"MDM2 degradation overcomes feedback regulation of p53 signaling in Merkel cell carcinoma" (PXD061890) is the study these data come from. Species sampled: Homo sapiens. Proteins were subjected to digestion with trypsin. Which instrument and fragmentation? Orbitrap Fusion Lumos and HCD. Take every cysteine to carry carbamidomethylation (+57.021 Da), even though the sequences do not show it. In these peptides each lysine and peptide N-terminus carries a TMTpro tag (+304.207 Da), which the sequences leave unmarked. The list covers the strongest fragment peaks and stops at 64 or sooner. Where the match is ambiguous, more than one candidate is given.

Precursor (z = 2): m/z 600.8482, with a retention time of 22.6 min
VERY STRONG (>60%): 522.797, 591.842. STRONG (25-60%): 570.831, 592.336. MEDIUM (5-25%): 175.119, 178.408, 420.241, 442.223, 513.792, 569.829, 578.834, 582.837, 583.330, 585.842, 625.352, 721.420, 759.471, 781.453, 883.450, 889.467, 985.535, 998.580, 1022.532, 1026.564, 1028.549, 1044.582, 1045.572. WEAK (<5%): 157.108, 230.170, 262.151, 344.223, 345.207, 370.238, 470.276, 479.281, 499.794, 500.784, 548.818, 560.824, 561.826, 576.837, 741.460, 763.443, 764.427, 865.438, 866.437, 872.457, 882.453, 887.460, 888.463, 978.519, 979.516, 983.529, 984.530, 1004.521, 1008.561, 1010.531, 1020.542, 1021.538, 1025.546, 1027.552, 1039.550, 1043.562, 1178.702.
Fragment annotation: no assignments
Suggested sequence: unidentified